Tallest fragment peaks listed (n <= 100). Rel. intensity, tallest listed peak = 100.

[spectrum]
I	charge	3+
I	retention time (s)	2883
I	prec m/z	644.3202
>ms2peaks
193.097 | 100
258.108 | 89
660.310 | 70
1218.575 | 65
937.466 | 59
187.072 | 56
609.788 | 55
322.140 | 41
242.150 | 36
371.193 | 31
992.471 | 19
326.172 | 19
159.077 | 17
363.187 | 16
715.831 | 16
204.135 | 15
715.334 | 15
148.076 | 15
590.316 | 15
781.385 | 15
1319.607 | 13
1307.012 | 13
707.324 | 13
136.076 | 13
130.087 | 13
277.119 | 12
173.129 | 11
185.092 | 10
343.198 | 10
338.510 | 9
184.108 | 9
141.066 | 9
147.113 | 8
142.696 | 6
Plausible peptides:
#1 GEALLQTPEC(+57.02)EIKEEGK, firm
Elemental formula: C81H135N21O31S
Calculated mass: 1929.9354 Da
Mass error: +1.8 ppm
Backbone bonds with an ion: 10 of 16
Residues the ladder does not order: L5-Q6, P8-E9, C10-I12, K13-E15
Annotated peaks: 130.087 = y1-NH3 | 147.113 = y1 | 159.077 = a2 | 187.072 = b2 | 204.135 = y2 | 242.150 = int. LQ | 258.108 = b3 | 343.198 = y6-H2O^2+ | 371.193 = b4 | 590.316 = y5 | 609.788 = y10^2+ | 660.310 = y11^2+ | 715.334 = y12-H2O^2+ | 715.831 = y12-NH3^2+ | 937.466 = y16^2+ | 992.471 = y8 | 1218.575 = y10 | 1319.607 = y11

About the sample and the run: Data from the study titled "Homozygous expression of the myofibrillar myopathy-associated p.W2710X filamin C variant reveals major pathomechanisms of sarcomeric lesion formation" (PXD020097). Sample organism: Mus musculus. The sample: material: soleus muscle fiber sarcoplasm, laser-microdissected; extract: tryptic digest. Digestion enzyme: trypsin. Measurements were performed with Q Exactive as the instrument.